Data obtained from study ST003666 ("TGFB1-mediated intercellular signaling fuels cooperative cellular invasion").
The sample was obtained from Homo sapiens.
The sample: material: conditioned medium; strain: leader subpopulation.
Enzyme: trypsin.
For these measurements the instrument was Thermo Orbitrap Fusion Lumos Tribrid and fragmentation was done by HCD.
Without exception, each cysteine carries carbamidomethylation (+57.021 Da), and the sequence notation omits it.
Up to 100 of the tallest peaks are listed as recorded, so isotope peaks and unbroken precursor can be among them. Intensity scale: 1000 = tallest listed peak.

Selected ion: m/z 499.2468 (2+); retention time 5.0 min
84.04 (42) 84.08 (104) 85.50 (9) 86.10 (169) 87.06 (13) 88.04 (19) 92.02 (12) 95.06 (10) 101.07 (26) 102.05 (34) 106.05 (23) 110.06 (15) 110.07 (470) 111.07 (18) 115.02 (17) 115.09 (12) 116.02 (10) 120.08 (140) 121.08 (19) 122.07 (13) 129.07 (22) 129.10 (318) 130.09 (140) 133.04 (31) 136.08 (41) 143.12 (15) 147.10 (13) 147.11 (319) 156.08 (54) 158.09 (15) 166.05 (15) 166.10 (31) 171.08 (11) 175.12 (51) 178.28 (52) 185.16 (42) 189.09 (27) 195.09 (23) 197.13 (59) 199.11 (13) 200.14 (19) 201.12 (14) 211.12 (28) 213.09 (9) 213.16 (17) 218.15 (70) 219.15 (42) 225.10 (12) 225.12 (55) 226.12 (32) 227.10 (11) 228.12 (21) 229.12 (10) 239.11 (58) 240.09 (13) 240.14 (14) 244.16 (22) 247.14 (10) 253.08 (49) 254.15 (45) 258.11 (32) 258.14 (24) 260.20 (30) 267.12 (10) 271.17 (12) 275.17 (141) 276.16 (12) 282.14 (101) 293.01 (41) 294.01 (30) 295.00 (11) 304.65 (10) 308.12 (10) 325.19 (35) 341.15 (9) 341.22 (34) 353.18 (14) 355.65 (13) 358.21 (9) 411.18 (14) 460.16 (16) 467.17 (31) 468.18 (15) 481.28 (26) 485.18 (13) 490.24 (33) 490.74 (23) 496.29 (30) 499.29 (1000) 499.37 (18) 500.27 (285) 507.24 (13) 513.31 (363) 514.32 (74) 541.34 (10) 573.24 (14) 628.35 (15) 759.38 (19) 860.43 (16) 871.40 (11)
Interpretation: HTMDPQLR (confidence 99%)
Formula: C41H68N14O13S | Theoretical neutral mass: 996.4811 Da | Error: -2.1 ppm | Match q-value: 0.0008 | Species: Homo sapiens | Residues the ladder does not order: P5-Q6
Matched peaks: [(110.07, "immonium H"), (513.31, "y(4)"), (86.10, "immonium L/I"), (514.32, "y(4) isotope"), (239.11, "b(2)"), (175.12, "y(1)"), (84.04, "immonium Q-NH3"), (490.24, "p-H2O++"), (467.17, "b(4)-H2O"), (496.29, "y(4)-NH3"), (211.12, "a(2)"), (101.07, "immonium Q"), (490.74, "p-H2O++ isotope"), (759.38, "y(6)"), (88.04, "immonium D"), (111.07, "immonium H isotope"), (860.43, "y(7)"), (158.09, "y(1)-NH3"), (628.35, "y(5)"), (355.65, "b(6)++"), (485.18, "b(4)"), (271.17, "y(2)-NH3"), (341.15, "internal-DPQ")]